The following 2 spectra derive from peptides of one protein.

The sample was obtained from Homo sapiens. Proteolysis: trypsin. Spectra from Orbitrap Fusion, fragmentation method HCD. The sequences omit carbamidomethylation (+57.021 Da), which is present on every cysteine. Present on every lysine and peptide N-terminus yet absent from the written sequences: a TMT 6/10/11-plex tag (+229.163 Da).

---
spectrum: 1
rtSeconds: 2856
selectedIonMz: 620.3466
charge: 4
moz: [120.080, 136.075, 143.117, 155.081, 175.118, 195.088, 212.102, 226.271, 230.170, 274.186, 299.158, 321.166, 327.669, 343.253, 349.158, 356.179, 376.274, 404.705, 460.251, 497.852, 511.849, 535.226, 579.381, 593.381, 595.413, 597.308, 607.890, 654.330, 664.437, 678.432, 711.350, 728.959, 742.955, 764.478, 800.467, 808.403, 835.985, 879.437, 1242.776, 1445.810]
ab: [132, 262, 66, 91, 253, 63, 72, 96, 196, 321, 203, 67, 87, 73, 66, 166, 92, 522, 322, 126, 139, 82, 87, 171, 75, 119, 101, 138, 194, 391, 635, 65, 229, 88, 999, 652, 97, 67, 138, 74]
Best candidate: IIRPLTVYGLEDAPGGHGEVR
Probability: 99%
Peaks accounted for:
- imm(Y), 136.08
- internal PG, 155.08
- y1, 175.12
- internal GH, 195.09
- internal PGG, 212.10
- whole tag, 230.17
- y2, 274.19
- y5++, 299.16
- y6++, 327.67
- b1, 343.25
- internal PGGH, 349.16
- y7++, 356.18
- y8++, 404.71
- y4, 460.25
- b7++, 511.85
- internal PGGHGE, 535.23
- b8++, 593.38
- b3-NH3, 595.41
- y5, 597.31
- y6, 654.33
- b10++, 678.43
- y7, 711.35
- b11++, 742.96
- b12++, 800.47
- y8, 808.40
- b13++, 835.99
- y9, 879.44
- b9, 1242.78

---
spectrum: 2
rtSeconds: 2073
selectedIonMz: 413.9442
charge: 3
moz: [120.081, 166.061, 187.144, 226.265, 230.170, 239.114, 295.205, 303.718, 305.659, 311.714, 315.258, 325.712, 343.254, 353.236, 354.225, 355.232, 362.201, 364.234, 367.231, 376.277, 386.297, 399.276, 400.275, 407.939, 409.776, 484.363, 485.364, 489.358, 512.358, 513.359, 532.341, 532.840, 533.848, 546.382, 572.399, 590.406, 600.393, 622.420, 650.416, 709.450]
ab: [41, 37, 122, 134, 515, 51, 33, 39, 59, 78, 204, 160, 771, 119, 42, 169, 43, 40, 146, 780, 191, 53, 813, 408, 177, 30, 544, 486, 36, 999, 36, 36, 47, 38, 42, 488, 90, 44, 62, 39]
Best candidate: LGIHTIK
Probability: 99%
Peaks accounted for:
- whole tag, 230.17
- internal HT, 239.11
- a1, 315.26
- b4++, 325.71
- b1, 343.25
- y4-H2O++, 355.23
- y4++, 364.23
- b5-H2O++, 367.23
- y1, 376.28
- b2, 400.28
- p-H2O+++, 407.94
- a3, 485.36
- y2, 489.36
- b3, 513.36
- y3-H2O, 572.40
- y3, 590.41
- a4, 622.42
- b4, 650.42
- y4-H2O, 709.45

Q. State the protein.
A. Acyl-CoA dehydrogenase family member 10 (ACAD10, Q6JQN1).

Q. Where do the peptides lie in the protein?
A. LGIHTIK (224-230), IIRPLTVYGLEDAPGGHGEVR (868-888).

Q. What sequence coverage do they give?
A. They cover 28 of 1059 residues (3%).